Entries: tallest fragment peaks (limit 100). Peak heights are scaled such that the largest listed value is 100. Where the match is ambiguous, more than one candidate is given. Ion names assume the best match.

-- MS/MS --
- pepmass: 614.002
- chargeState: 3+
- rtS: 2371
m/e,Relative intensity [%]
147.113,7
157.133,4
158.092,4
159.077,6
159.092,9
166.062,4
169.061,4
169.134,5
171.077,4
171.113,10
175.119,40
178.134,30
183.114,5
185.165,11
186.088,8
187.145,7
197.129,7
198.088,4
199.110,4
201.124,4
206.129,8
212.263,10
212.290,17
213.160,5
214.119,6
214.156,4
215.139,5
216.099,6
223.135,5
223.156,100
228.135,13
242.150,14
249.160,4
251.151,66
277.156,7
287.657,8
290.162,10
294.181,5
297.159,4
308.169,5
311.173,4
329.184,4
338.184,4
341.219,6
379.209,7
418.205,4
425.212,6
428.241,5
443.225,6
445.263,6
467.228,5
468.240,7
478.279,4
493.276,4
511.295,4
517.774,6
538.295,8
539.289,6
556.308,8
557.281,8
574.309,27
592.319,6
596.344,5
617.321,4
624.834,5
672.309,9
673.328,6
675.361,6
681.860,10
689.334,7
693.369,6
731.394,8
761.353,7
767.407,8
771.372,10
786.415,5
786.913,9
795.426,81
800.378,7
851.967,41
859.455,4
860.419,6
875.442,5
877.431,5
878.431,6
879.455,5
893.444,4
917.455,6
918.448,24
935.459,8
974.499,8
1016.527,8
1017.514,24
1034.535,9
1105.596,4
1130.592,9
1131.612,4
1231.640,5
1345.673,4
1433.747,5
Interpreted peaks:
m/z 175.119: y1 +R
m/z 445.263: y3 +NR
m/z 223.135: y3²⁺
m/z 574.309: y4 +E
m/z 287.657: y4²⁺
m/z 689.334: y5 +D
m/z 935.459: y7 +FV
m/z 468.240: y7²⁺
m/z 1034.535: y8 +V
m/z 517.774: y8²⁺
m/z 624.834: y10²⁺ +TI
m/z 681.860: y11²⁺ +N
m/z 731.394: y12²⁺ +V
m/z 795.426: y14²⁺ +GA
m/z 851.967: y15²⁺ +L
m/z 251.151: b2 +HL
m/z 308.169: b3 +G
m/z 379.209: b4 +A
m/z 478.279: b5 +V
m/z 592.319: b6 +N
m/z 693.369: b7 +T
m/z 158.092: y1-NH3
m/z 428.241: y3-NH3
m/z 557.281: y4-NH3
m/z 672.309: y5-NH3
m/z 771.372: y6-NH3
m/z 917.455: y7-H2O
m/z 918.448: y7-NH3
m/z 1016.527: y8-H2O
m/z 1017.514: y8-NH3
m/z 1130.592: y9-NH3
m/z 1231.640: y10-NH3
m/z 1345.673: y11-NH3
m/z 786.415: y14-H2O²⁺
m/z 786.913: y14-NH3²⁺
m/z 290.162: b3-H2O
m/z 675.361: b7-H2O
m/z 338.184: b7-H2O²⁺
m/z 223.156: a2
m/z 171.113: LG internal
m/z 185.165: IV-CO internal
m/z 187.145: TI-CO internal
m/z 197.129: TI-H2O internal
m/z 198.088: NT-H2O internal
m/z 213.160: IV internal
m/z 214.119: VN internal
m/z 215.139: TI internal
m/z 216.099: NT internal
m/z 228.135: GAV internal
m/z 242.150: LGA internal
m/z 311.173: NTI-H2O internal
m/z 329.184: NTI internal
m/z 341.219: LGAV internal
Call: HLGAVNTIVFVDENRR (0.99)
Mods: none
Formula: C80H130N26O24
Theoretical neutral mass: 1838.9751 Da
Share of listed intensity explained: 71%
Bond coverage: 13 of 15
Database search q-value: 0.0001
Protein's organism: Homo sapiens
Neutral mass: 1838.984 Da
Order not shown by the fragments: F10-V11, N14-R15

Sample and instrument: The sample analysed here came from Homo sapiens. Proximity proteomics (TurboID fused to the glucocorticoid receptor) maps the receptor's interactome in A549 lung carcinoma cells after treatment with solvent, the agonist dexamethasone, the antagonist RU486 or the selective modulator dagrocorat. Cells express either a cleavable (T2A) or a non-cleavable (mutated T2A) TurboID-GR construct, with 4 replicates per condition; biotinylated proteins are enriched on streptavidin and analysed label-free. Doxycycline-induced TurboID-GR A549 cells biotin-labelled 2 h with ligand; RIPA lysis, streptavidin sepharose pull-down, on-bead trypsin digestion, C18 cleanup; nanoLC (Aurora C18, 90 min) Q Exactive HF, DDA top-12, label-free. Conditions of this sample: strain: A549; material: cells; extract: streptavidin pull-down of biotinylated proteins. Digestion enzyme: trypsin. MS instrument: Q Exactive HF | fragmentation: HCD.